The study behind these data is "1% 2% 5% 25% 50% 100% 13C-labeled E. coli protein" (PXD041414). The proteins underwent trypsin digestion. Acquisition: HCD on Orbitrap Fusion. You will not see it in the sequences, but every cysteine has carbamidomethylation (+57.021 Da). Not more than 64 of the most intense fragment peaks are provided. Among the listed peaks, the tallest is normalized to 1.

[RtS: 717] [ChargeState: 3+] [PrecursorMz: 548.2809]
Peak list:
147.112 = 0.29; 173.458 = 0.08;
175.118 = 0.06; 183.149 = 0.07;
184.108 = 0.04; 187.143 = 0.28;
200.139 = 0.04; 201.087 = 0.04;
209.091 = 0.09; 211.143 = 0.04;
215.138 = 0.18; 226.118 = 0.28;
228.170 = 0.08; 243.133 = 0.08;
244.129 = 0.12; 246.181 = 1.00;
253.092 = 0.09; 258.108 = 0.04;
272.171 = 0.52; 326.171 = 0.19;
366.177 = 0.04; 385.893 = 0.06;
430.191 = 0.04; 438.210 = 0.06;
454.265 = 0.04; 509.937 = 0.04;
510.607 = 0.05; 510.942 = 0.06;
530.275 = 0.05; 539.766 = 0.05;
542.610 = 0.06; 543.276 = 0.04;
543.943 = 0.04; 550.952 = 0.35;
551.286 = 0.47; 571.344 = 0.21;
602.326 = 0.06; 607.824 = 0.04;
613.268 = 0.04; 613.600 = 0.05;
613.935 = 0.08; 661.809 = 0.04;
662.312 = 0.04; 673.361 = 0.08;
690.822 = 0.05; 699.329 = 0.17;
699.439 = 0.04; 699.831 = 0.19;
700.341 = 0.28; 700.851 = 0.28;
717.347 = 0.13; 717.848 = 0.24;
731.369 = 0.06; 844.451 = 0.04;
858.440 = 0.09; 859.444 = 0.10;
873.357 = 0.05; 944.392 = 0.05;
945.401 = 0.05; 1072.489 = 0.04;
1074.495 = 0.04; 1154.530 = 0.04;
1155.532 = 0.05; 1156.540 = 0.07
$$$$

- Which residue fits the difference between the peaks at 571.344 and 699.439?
  Observed 128.095, residue mass 128.095, matched to lysine (K).

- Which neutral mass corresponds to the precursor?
  Using (m/z − 1.00728) × 3, the mass is 1641.821 Da.

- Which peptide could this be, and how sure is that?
  1) DKGEAENEAKPIDVK | very high, 99%

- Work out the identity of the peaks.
  * 246.18 = y2
* 147.11 = y1
* 226.12 = b2-H2O
* 571.34 = y5
* 326.17 = int PID
* 699.83 = b13++ isotope
* 699.33 = b13++
* 244.13 = b2
* 228.17 = y2-H2O
* 542.61 = prec-NH3+++
* 945.40 = b9 isotope
* 944.39 = b9
* 873.36 = b8
* 690.82 = b13-NH3++
* 454.27 = int KPID
* 509.94 = y14+++
* 1072.49 = b10
* 258.11 = int GEA
* 430.19 = b4
* 699.44 = y6